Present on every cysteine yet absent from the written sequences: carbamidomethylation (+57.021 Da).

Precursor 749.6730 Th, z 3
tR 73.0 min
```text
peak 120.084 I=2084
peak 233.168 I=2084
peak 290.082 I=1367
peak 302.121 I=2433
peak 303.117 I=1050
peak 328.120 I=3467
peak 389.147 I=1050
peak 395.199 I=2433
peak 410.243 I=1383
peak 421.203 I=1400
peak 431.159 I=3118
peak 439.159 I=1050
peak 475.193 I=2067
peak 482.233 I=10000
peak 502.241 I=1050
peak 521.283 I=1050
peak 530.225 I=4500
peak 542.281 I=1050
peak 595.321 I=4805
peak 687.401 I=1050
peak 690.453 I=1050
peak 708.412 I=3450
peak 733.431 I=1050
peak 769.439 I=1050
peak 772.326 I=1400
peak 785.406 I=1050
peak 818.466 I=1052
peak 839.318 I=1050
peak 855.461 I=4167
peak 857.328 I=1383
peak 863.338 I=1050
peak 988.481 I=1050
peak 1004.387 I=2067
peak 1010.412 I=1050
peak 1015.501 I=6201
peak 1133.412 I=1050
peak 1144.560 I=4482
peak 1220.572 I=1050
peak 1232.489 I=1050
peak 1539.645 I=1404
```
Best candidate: WDEVPDDFVECFILSGYR, probability 99%
Chemical formula: C103H143N23O32S | Monoisotopic mass: 2245.9990 Da | Mass error: -0.8 ppm | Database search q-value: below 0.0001
Fragment annotation: 395.199 (y3), 482.233 (y4), 595.321 (y5), 708.412 (y6), 855.461 (y7), 1015.501 (y8), 1144.560 (y9), 431.159 (b3), 530.225 (b4), 857.328 (b7), 1004.387 (b8), 1232.489 (b10), 839.318 (b7-H2O), 290.082 (int. EC), 389.147 (int. VEC)

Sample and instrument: Proteins were digested with trypsin.